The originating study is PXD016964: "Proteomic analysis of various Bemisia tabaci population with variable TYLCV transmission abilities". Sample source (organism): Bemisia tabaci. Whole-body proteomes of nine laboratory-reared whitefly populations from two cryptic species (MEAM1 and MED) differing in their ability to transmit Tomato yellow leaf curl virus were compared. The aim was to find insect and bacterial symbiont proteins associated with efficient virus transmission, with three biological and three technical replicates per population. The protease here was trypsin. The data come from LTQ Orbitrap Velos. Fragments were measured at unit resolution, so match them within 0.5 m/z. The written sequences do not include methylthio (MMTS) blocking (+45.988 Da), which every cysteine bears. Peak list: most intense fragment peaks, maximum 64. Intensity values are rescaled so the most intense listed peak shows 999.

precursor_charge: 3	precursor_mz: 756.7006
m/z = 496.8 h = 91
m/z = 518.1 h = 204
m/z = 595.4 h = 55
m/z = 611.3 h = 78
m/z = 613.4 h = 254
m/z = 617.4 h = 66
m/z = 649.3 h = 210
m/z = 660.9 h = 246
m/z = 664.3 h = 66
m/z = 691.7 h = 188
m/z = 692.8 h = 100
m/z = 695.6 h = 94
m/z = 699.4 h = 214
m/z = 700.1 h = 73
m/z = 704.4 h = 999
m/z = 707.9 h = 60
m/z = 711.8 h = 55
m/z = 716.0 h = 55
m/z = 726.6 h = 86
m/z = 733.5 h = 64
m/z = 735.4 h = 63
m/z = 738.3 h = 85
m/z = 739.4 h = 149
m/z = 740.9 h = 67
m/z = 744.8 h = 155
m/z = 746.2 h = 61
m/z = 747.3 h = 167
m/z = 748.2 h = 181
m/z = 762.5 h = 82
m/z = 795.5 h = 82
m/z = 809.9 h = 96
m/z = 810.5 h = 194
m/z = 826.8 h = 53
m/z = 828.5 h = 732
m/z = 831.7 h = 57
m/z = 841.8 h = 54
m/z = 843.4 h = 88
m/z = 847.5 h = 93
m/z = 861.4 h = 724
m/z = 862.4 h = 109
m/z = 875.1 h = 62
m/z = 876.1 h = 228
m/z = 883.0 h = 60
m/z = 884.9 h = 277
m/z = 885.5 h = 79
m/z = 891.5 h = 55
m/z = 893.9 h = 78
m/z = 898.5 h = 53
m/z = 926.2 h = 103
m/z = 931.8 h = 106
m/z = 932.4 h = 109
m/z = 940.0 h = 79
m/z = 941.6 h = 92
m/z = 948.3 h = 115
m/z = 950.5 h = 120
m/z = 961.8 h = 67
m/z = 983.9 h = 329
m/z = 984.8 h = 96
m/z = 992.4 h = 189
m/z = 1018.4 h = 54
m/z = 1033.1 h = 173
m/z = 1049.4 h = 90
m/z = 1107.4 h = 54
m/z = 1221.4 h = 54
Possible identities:
* GISEIICVSVNDPFVMGAWGK (firm)
Modifications: only the fixed ones; Molecular formula: C101H158N24O29S3; Calculated monoisotopic mass: 2267.0789 Da; Precursor mass error: +0.5 ppm; Backbone bonds with an ion: 15 of 20; Observed mass: 2267.080 Da
Marked peaks: 704.4 (y13 2+) | 828.5 (y15 2+) | 861.4 (b8) | 884.9 (y16 2+) | 613.4 (b6) | 660.9 (y12 2+) | 876.1 (b16 2+ or y16-H2O 2+) | 649.3 (y6) | 518.1 (y5) | 810.5 (b15 2+) | 992.4 (y9) | 748.2 (y7) | 1033.1 (b19 2+) | 948.3 (b9) | 862.4 (b8 iso1) | 941.6 (y17 2+) | 496.8 (y9 2+) | 1049.4 (y19 2+) | 762.5 (b7) | 940.0 (b18 2+) | 611.3 (y11 2+) | 1107.4 (y10) | 1221.4 (y11)